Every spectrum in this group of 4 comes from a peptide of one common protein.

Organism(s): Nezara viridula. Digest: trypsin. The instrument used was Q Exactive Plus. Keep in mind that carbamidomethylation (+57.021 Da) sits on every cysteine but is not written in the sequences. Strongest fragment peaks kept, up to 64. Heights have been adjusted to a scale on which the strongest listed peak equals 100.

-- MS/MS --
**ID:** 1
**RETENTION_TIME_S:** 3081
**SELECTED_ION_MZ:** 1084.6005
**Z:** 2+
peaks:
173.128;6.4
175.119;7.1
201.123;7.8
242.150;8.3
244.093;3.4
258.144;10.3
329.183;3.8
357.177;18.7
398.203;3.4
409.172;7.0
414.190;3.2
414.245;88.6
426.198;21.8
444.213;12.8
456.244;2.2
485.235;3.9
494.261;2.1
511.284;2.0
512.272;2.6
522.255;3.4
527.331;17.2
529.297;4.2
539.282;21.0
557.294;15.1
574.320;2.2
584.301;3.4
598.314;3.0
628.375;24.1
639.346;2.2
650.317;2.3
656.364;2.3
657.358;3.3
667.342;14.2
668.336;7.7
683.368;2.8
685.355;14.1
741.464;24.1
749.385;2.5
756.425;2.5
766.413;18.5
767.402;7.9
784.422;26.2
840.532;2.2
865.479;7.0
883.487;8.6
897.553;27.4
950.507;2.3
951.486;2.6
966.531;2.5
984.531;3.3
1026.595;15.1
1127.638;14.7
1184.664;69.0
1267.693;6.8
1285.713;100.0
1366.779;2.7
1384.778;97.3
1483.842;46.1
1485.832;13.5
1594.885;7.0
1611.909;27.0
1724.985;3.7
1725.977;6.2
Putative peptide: SLGADLQVVTGTEGVLTLPAAR
P(correct): 0.99
Lower-ranked matches: none close
What each peak is: 175.119 is y1 +R, 414.245 is y4 +PAA, 527.331 is y5 +L, 628.375 is y6 +T, 741.464 is y7 +L, 840.532 is y8 +V, 897.553 is y9 +G, 1026.595 is y10 +E, 1127.638 is y11 +T, 1184.664 is y12 +G, 1285.713 is y13 +T, 1384.778 is y14 +V, 1483.842 is y15 +V, 1611.909 is y16 +Q, 1724.985 is y17 +L, 201.123 is b2 +SL, 258.144 is b3 +G, 329.183 is b4 +A, 444.213 is b5 +D, 557.294 is b6 +L, 685.355 is b7 +Q, 784.422 is b8 +V, 883.487 is b9 +V, 984.531 is b10 +T, 1267.693 is y13-H2O, 1366.779 is y14-H2O, 1594.885 is y16-NH3, 426.198 is b5-H2O, 539.282 is b6-H2O, 667.342 is b7-H2O, 766.413 is b8-H2O, 767.402 is b8-NH3, 865.479 is b9-H2O, 966.531 is b10-H2O, 173.128 is a2, 529.297 is a6, 657.358 is a7, 756.425 is a8, 242.150 is internal LQ, 244.093 is internal GAD, 357.177 is internal DLQ, 456.244 is internal DLQV, 1725.977 is y17 iso1

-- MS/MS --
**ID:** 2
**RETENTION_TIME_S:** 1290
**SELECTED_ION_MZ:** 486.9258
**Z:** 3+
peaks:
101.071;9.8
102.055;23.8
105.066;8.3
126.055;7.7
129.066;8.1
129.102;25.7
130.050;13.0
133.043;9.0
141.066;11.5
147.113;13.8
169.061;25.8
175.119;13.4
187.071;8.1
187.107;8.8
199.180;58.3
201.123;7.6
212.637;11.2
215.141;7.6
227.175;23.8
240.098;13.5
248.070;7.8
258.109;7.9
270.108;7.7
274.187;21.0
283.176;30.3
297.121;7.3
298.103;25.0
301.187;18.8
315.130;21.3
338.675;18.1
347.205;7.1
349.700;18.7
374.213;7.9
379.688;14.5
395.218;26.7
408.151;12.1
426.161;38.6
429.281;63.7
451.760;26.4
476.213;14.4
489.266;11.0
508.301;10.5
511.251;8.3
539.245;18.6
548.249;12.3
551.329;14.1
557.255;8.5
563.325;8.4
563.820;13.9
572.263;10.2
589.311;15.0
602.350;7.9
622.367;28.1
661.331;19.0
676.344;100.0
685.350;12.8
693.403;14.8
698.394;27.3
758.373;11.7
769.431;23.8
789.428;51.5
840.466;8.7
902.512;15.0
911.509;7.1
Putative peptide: EGEQILISCPGKK
P(correct): 0.99
Lower-ranked matches: none close
What each peak is: 147.113 is y1 +K, 429.281 is y4 +PGK, 589.311 is y5 +C, 676.344 is y6 +S, 338.675 is y6²⁺, 789.428 is y7 +I, 395.218 is y7²⁺, 902.512 is y8 +L, 451.760 is y8²⁺, 508.301 is y9²⁺ +I, 187.071 is b2 +EG, 557.255 is b5 +EQI, 129.102 is y1-H2O, 563.325 is y10-H2O²⁺, 563.820 is y10-NH3²⁺, 169.061 is b2-H2O, 298.103 is b3-H2O, 426.161 is b4-H2O, 539.245 is b5-H2O, 102.055 is a1, 199.180 is internal IL-CO, 201.123 is internal IS, 227.175 is internal IL, 240.098 is internal EQ-H2O, 248.070 is internal SC, 258.109 is internal EQ, 283.176 is internal PGK, 297.121 is internal GEQ-H2O, 315.130 is internal GEQ, 101.071 is immonium Q, 133.043 is immonium C(cam)

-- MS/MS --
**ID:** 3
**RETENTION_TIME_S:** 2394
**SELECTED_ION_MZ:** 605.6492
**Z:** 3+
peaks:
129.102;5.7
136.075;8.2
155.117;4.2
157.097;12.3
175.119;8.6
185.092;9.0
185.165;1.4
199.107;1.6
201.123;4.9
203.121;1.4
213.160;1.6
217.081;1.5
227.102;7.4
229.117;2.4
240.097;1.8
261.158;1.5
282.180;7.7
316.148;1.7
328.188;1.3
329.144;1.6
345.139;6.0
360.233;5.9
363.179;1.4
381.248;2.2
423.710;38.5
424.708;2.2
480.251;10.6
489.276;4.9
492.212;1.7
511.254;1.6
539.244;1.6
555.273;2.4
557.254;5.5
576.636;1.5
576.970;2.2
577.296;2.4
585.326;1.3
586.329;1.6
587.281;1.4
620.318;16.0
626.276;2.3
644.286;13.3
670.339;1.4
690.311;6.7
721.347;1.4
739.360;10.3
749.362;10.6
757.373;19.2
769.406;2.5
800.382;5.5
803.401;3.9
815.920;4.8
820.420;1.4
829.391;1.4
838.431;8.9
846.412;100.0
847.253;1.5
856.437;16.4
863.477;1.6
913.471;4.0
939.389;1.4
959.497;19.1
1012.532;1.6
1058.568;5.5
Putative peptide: SPSGSLDLVLPEMEGKR
P(correct): 0.99
Lower-ranked matches: none close
What each peak is: 175.119 is y1 +R, 360.233 is y3 +GK, 489.276 is y4 +E, 620.318 is y5 +M, 749.362 is y6 +E, 846.412 is y7 +P, 423.710 is y7²⁺, 959.497 is y8 +L, 480.251 is y8²⁺, 1058.568 is y9 +V, 586.329 is y10²⁺ +L, 815.920 is y15²⁺, 576.636 is y16³⁺ +P, 185.092 is b2 +SP, 329.144 is b4 +SG, 644.286 is b7 +SLD, 757.373 is b8 +L, 856.437 is b9 +V, 829.391 is y7-NH3, 511.254 is b6-H2O, 626.276 is b7-H2O, 739.360 is b8-H2O, 838.431 is b9-H2O, 157.097 is a2, 185.165 is internal LV-CO, 199.107 is internal PE-CO, 201.123 is internal SL, 213.160 is internal LV, 227.102 is internal PE, 229.117 is internal LD, 316.148 is internal SLD, 328.188 is internal DLV, 557.254 is internal PSGSLD, 576.970 is y16³⁺ iso1

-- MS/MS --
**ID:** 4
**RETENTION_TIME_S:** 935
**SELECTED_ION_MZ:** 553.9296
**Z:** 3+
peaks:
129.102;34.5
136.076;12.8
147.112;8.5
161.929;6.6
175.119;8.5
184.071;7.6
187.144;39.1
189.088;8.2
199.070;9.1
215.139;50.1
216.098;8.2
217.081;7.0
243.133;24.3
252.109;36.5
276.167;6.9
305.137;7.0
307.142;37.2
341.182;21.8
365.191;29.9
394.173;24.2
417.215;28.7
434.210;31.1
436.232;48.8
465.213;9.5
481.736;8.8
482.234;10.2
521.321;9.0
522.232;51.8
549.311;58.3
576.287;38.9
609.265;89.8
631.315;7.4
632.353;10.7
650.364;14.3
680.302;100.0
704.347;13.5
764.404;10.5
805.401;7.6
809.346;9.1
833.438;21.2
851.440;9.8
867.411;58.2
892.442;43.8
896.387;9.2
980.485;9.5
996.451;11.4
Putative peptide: NHLAITNSEASGASCK
P(correct): 0.99
Lower-ranked matches: none close
What each peak is: 147.112 is y1 +K, 307.142 is y2 +C, 394.173 is y3 +S, 465.213 is y4 +A, 522.232 is y5 +G, 609.265 is y6 +S, 305.137 is y6²⁺, 680.302 is y7 +A, 809.346 is y8 +E, 896.387 is y9 +S, 252.109 is b2 +NH, 365.191 is b3 +L, 436.232 is b4 +A, 549.311 is b5 +I, 650.364 is b6 +T, 764.404 is b7 +N, 851.440 is b8 +S, 980.485 is b9 +E, 129.102 is y1-H2O, 632.353 is b6-H2O, 833.438 is b8-H2O, 417.215 is b8-H2O²⁺, 481.736 is b9-H2O²⁺, 482.234 is b9-NH3²⁺, 521.321 is a5, 187.144 is internal IT-CO, 189.088 is internal SE-CO, 199.070 is internal SE-H2O, 215.139 is internal IT, 216.098 is internal TN, 217.081 is internal SE

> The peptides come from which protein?
Uncharacterized protein (NEZAVI_LOCUS12840, A0A9P0HLX6).

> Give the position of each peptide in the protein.
SPSGSLDLVLPEMEGKR (77-93), EGEQILISCPGKK (100-112), NHLAITNSEASGASCK (113-128), SLGADLQVVTGTEGVLTLPAAR (318-339).

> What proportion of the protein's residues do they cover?
Residue count: 68 covered of 437 total (16%).